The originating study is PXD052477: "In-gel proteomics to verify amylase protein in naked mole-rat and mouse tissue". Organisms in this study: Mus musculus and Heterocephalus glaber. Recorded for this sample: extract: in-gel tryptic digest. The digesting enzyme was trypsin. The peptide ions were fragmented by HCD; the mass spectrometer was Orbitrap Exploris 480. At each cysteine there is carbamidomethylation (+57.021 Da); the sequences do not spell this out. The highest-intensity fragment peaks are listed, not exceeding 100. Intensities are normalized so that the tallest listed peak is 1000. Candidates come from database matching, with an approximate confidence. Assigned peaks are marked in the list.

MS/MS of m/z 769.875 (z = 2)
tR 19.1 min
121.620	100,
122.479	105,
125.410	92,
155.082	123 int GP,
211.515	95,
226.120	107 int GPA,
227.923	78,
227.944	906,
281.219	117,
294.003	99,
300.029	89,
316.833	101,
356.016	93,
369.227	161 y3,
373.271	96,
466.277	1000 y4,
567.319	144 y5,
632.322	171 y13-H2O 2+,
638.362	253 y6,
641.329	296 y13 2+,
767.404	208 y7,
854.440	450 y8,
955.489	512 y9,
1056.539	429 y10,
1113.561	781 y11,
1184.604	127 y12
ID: AEGPAGTTSEATPPPR
Estimated confidence: 0.99
Not ruled out: -
Formula: C64H103N19O25 | Monoisotopic mass: 1537.7372 Da | Share of listed intensity explained: 71% | Backbone bonds with an ion: 11 of 15 | Protein: LRP chaperone MESD (Mesd, G5BEZ0) | Organism: Heterocephalus glaber | Measured neutral mass: 1537.735 Da | Peptide ends: one end was not made by the enzyme